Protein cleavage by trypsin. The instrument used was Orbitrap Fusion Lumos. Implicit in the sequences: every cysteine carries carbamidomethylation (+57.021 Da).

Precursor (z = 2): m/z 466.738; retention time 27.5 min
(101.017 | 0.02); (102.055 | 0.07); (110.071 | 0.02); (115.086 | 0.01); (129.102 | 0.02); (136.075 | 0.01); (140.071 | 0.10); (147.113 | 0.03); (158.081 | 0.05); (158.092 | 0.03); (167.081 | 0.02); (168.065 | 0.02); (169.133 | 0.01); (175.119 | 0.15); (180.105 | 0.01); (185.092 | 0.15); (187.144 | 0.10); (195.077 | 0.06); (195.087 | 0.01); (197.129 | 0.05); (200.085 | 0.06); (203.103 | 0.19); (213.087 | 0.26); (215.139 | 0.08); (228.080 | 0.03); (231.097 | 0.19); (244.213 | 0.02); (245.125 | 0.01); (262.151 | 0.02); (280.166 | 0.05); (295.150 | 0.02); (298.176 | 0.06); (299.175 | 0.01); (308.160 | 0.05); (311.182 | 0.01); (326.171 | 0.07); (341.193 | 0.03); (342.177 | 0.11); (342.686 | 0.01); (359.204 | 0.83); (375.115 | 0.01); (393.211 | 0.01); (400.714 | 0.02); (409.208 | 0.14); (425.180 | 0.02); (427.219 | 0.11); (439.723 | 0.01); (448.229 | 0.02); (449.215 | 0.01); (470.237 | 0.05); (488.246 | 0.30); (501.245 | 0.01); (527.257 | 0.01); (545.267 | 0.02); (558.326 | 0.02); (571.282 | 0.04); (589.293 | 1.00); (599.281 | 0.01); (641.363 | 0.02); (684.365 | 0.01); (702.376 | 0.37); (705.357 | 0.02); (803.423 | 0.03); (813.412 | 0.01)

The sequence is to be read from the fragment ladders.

Precursor neutral mass is 931.461 Da (m/z 466.738, charge state 2+).

y ladder as read from the C-terminus, with water plus a proton (19.018) as the base:
y1 175.119: +156.101 = R
y2 262.151: +87.032 = S
y3 359.204: +97.053 = P
y4 488.246: +129.042 = E
y5 589.293: +101.047 = T
y6 702.376: +113.083 = L/I
y7 803.423: +101.047 = T
From the last y ion to the intact peptide (MH+): 129.05 = E

The matching sequence is ETITEPSR, which has a calculated mass of 931.461 Da. Caveat: nothing in these steps tells L from I.

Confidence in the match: 0.99
Annotated peaks: y5 = 589.293, y3 = 359.204, y6 = 702.376, y4 = 488.246, b2-H2O = 213.087, a2 = 203.103, b2 = 231.097, internal-PS = 185.092, y1 = 175.119, y3-NH3 = 342.177, b4-H2O = 427.219, internal-TI-CO = 187.144, internal-TI = 215.139, b3-H2O = 326.171, a1 = 102.055, y4-H2O = 470.237, internal-TI-H2O = 197.129, y5-H2O = 571.282, y3-H2O = 341.193, y7 = 803.423, y1-NH3 = 158.092, y2 = 262.151, y5++ = 295.150, internal-PS-H2O = 167.081, y7-H2O++ = 393.211, y6-H2O++ = 342.686, y2-NH3 = 245.125, y6-H2O = 684.365